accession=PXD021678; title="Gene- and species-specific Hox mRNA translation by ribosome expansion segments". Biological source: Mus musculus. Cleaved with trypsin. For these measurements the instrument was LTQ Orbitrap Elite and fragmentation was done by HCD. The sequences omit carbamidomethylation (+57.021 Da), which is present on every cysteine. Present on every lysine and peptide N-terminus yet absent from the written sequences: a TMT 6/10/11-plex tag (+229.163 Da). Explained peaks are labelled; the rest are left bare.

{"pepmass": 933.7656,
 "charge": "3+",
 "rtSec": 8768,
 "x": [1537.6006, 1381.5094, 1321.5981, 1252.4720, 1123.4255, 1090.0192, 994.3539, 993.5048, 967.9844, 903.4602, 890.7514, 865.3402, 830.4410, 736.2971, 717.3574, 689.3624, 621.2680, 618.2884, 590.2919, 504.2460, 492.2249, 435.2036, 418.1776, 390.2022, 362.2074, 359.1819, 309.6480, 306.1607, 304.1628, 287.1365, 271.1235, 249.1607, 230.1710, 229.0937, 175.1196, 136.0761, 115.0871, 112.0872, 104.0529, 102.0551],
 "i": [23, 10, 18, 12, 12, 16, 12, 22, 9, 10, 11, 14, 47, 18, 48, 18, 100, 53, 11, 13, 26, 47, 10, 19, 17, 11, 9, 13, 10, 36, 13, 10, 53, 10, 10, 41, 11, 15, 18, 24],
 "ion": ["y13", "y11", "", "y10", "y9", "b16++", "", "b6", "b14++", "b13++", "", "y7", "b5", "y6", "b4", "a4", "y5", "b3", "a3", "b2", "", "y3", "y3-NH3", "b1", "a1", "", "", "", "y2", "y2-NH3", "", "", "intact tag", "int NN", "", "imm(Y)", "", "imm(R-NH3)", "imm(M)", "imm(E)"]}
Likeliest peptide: CNNVLYIRGVEEEEEDGEMRE, probability 99%
Formula: C112[13C]4H184N31[15N]O44S2 | Cleavages seen: 16 of 20 | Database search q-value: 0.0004 | Protein match: Small nuclear ribonucleoprotein F (Snrpf, P62307) | Organism: Mus musculus | Precursor neutral mass: 2798.275 Da